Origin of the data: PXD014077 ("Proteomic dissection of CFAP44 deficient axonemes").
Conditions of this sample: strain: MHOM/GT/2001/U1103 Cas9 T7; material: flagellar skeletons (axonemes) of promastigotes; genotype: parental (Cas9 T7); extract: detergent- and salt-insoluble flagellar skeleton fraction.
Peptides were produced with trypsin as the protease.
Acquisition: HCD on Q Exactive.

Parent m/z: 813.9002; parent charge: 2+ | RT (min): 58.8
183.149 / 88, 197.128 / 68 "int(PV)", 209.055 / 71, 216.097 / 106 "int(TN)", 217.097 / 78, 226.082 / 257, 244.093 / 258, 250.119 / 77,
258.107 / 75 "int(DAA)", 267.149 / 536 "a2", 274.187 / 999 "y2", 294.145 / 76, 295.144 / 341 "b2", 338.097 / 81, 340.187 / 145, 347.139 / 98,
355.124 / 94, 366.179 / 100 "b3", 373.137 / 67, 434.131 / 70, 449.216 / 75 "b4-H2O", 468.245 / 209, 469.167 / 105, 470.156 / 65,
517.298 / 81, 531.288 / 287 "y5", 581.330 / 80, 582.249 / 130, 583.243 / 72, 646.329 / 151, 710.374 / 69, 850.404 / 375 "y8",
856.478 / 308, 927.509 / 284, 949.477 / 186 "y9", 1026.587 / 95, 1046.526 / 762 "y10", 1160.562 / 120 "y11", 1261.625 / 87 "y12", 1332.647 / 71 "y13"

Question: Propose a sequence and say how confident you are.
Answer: FFATNPVGFDAADVR (confidence 99%)
Looks chimeric with: ENENLVAPLEQLEK (2+, m/z 813.42): 244.09: b2, 373.14: b3, 517.30: y4, 856.48: y7, 927.51: y8, 1026.59: y9